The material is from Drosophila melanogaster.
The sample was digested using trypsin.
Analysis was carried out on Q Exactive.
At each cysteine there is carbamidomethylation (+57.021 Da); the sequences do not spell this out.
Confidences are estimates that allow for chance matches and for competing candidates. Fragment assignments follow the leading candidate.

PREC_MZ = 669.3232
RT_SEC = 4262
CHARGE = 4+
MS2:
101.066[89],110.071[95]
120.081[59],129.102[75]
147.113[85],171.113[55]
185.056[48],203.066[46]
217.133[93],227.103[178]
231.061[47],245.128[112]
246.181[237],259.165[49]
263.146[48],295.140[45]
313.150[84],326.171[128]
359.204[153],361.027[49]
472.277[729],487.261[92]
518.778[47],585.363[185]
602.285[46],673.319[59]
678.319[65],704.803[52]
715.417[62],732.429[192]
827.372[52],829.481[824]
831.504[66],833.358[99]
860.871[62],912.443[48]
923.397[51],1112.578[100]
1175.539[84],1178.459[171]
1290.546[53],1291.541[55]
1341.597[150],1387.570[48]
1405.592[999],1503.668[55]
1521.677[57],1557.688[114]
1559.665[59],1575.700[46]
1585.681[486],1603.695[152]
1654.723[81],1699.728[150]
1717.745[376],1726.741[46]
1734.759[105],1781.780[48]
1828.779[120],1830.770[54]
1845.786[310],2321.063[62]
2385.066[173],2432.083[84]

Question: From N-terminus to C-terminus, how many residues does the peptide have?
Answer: A total of 22 residues.

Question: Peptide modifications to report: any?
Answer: Yes. Modification list: oxidation on M4.

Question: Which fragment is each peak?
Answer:
- b11, 1405.592
- y7, 829.481
- y4, 472.277
- b13-H2O, 1585.681
- b14, 1717.745
- b15, 1845.786
- y2, 246.181
- y6, 732.429
- y5, 585.363
- int(PE), 227.103
- b9, 1178.459
- b13, 1603.695
- b11-CH4SO, 1341.597
- b14-H2O, 1699.728
- int(PEV), 326.171
- b15-NH3, 1828.779
- int(PF), 245.128
- immonium H, 110.071
- int(PF-CO), 217.133
- y1, 147.113
- int(NPT), 313.150
- y1-H2O, 129.102
- immonium F, 120.081
- b10, 1291.541
- b15 2+, 923.397
- b11-H2O, 1387.570
- b2, 231.061
- a13, 1575.700
- a2, 203.066
- int(NPT-H2O), 295.140

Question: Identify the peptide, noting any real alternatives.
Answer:
* DDLM[Oxidation]EHFHHINPTNQPFLPEVK (very high)

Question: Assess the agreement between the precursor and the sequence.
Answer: The theoretical m/z is 669.3234, which gives an error of -0.3 ppm.